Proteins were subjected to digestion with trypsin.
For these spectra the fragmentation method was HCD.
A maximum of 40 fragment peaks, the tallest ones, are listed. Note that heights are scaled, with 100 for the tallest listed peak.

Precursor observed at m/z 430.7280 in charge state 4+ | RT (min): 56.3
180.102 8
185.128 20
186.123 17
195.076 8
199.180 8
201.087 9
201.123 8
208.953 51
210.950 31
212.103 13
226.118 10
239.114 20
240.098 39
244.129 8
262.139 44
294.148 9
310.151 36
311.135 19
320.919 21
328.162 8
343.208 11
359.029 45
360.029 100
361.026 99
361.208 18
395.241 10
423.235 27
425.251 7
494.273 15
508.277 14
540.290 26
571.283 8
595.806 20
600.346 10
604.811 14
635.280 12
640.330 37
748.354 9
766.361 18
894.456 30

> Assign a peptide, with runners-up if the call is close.
QQALAEGKKEEFVDK, probability 99%

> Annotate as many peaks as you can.
262.139 = y2+ +DK, 361.208 = y3+ +V, 508.277 = y4+ +F, 766.361 = y6+ +EE, 894.456 = y7+ +K, 540.290 = y9++ +GK, 604.811 = y10++ +E, 640.330 = y11++ +A, 328.162 = b3+ +QQA, 244.129 = y2-H2O+, 748.354 = y6-H2O+, 595.806 = y10-H2O++, 239.114 = b2-H2O+, 240.098 = b2-NH3+, 310.151 = b3-H2O+, 311.135 = b3-NH3+, 423.235 = b4-H2O+, 494.273 = b5-H2O+, 185.128 = int. AL, 186.123 = int. GK, 201.087 = int. AE

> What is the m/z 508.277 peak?
The ion y4+ gives the peak at m/z 508.277; it corresponds to the last 4 residues (FVDK), charge 1+.

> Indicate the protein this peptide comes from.
Elongation factor Ts (tsf, Q8KBK7), residues 219 to 233.

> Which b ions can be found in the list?
b3.

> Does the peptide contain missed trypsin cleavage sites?
Yes, 2; the enzyme did not cut after K8 and K9.